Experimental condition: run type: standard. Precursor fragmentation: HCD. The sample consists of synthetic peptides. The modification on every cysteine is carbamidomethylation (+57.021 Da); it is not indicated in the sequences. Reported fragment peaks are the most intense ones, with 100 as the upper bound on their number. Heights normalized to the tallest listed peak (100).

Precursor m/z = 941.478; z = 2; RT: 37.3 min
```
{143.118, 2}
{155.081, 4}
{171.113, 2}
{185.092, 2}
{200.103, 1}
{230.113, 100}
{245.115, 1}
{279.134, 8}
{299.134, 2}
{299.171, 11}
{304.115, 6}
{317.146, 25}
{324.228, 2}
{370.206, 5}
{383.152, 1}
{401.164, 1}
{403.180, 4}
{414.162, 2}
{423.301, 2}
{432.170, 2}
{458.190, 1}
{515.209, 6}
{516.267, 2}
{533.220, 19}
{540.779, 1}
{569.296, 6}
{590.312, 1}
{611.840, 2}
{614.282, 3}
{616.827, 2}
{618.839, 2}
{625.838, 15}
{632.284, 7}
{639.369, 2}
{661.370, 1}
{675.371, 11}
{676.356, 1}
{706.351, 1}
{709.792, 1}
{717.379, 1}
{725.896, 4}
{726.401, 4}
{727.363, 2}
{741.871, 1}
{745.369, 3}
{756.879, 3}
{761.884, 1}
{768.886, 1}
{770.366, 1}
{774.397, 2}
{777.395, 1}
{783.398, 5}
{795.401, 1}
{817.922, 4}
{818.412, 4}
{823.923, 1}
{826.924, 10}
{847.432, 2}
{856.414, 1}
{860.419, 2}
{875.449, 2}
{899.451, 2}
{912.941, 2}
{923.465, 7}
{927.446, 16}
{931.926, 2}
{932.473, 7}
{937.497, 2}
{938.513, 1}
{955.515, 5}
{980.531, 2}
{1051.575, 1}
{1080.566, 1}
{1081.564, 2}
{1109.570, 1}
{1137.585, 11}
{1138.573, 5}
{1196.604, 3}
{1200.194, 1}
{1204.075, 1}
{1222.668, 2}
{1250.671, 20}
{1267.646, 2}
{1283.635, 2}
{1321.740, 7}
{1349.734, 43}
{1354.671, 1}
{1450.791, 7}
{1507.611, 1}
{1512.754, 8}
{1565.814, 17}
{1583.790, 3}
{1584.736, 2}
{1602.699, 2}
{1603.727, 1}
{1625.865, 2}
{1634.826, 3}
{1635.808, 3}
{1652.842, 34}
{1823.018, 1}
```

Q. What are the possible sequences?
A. GIQAPCRGSPLLVTDSPGG, firm, 99%

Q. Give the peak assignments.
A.
143.12: a2
155.08: internal PG
171.11: b2
185.09: internal SP
200.10: internal QA
230.11: y3
299.13: y4-H2O
299.17: b3
304.12: internal TDS
317.15: y4
324.23: internal PLL
370.21: b4
401.16: internal TDSP
403.18: internal VTDS
414.16: y5-H2O
432.17: y5
515.21: y6-H2O
533.22: y6
569.30: b11++
614.28: y7-H2O
616.83: b12-H2O++
625.84: b12++
632.28: y7
639.37: internal PLLVTD
675.37: b13++
717.38: b14-NH3++
725.90: b14++
726.40: b14++ isotope
727.36: y8-H2O
745.37: y8
756.88: y15++
774.40: b15-H2O++
783.40: b7
817.92: b16-H2O++
818.41: b16-NH3++
826.92: b16++
847.43: y17-H2O++
856.41: y17++
875.45: b17++
899.45: a9
927.45: b9
932.47: p-H2O++
937.50: y10-H2O
955.52: y10
1081.56: y12-H2O
1137.59: b11
1222.67: a12
1250.67: b12
1321.74: a13
1349.73: b13
1450.79: b14
1512.75: y15
1565.81: b15
1583.79: y16
1634.83: b16-H2O
1635.81: b16-NH3
1652.84: b16

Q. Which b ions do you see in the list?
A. b2, b3, b4, b7, b9, b11, b12, b13, b14, b15, b16 and b17.

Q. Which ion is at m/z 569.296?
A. The annotation at m/z 569.296 is b11++, which stands for the first 11 residues (GIQAPCRGSPL), charge 2+.